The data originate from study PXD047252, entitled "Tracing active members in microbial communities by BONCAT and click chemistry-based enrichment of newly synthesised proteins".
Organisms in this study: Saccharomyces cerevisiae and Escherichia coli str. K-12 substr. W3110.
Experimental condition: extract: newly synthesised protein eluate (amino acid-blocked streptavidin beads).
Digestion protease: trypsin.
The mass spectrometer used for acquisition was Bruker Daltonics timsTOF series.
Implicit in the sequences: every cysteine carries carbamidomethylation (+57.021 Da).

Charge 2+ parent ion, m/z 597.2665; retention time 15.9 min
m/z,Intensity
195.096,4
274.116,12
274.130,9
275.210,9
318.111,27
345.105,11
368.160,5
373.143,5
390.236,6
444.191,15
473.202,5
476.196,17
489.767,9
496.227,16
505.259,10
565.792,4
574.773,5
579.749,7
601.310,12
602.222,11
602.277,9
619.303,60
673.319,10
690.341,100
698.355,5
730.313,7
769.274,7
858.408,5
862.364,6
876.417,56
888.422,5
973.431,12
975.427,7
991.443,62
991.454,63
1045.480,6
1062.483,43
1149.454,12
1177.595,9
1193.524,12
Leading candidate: MADWANDDKK
ID confidence: almost certain
Other contenders: n/a
Elemental formula: C50H76N14O18S
Calculated monoisotopic mass: 1192.5183 Da
Cleavages seen: 8 of 9
Species: Escherichia coli
Measured neutral mass: 1192.518 Da
Order not shown by the fragments: none
Annotation:
- y6, 690.341
- y8, 991.443
- y5, 619.303
- y7, 876.417
- y9, 1062.483
- b3, 318.111
- y8(2+), 496.227
- prec, 1193.524
- y8-18, 973.431
- NDD internal, 345.105
- y6-17, 673.319
- y4, 505.259
- y5-17, 602.277
- y2, 275.210
- y3, 390.236
- y7-18, 858.408